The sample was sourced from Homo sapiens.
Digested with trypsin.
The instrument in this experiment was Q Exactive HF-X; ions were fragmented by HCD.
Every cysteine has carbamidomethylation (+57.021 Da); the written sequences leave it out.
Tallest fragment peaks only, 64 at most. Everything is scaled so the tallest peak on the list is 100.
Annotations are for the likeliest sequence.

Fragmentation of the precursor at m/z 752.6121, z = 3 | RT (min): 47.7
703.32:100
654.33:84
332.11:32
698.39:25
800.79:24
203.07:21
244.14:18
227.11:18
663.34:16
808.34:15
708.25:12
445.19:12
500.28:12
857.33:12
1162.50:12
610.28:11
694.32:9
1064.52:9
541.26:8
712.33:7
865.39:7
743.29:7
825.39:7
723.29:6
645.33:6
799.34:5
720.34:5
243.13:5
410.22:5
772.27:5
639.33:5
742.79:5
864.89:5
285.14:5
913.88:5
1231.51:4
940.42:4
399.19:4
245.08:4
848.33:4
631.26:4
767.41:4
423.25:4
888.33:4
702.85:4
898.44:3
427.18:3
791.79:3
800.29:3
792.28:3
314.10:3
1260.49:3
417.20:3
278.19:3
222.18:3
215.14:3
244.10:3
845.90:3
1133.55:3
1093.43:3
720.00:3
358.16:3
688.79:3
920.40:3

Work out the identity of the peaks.
  222.18 y2 +AK[Label:2H(4)]
  423.25 y4 +SN
  639.33 y6 +SE
  825.39 y8 +GE
  940.42 y9 +D
  203.07 b2 +SD
  332.11 b3 +E
  445.19 b4 +L
  631.26 y12-H3PO4++
  688.79 y13-H3PO4++
  772.27 y14-H3PO4++
  800.79 y15-H3PO4++
  857.33 y16-H3PO4++
  913.88 y17-H3PO4++
  314.10 b3-H2O
  427.18 b4-H2O
  358.16 internal DEL

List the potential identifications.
{"SDELLGS[Phospho]DDS[Phospho]HDGESESNAK[Label:2H(4)]": "very high, 99%"}

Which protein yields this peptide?
Breast cancer type 1 susceptibility protein (BRCA1, P38398), residues 389 to 408.

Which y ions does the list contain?
y2, y4, y6, y8 and y9.

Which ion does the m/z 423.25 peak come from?
Peak at m/z 423.25, assigned y4: the last 4 residues (SNAK), charge 1+.

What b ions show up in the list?
b2, b3 and b4.